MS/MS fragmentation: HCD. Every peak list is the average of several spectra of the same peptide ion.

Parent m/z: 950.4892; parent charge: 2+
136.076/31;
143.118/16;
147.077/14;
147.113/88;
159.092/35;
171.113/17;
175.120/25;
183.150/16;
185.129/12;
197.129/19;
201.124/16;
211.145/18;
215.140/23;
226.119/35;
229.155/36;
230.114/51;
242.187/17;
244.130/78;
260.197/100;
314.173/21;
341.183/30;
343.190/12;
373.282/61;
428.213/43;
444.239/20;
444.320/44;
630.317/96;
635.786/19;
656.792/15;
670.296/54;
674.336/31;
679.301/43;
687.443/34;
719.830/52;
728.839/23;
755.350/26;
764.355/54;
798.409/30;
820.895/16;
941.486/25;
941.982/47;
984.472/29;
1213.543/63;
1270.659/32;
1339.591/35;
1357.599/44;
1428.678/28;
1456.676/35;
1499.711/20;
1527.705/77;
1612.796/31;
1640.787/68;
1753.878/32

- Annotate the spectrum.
  147.113 = y1, 260.197 = y2, 373.282 = y3, 444.320 = y4, 687.443 = y7, 1270.659 = y13, 343.190 = b2, 444.239 = b3, 630.317 = b4, 798.409 = b6, 984.472 = b8, 1213.543 = b10, 635.786 = b11²⁺, 1357.599 = b12, 679.301 = b12²⁺, 1456.676 = b13, 728.839 = b13²⁺, 1527.705 = b14, 764.355 = b14²⁺, 1640.787 = b15, 820.895 = b15²⁺, 1753.878 = b16, 242.187 = y2-H2O, 1339.591 = b12-H2O, 670.296 = b12-H2O²⁺, 719.830 = b13-H2O²⁺, 755.350 = b14-H2O²⁺, 1428.678 = a13, 1499.711 = a14, 1612.796 = a15, 941.486 = prec-H2O²⁺, 941.982 = prec-NH3²⁺, 143.118 = int(VA-CO), 171.113 = int(VA), 185.129 = int(AL), 226.119 = int(PAG), 244.130 = int(GSV), 159.092 = imm W

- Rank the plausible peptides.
  #1 RWTWPAGENDGSVALLK 0.99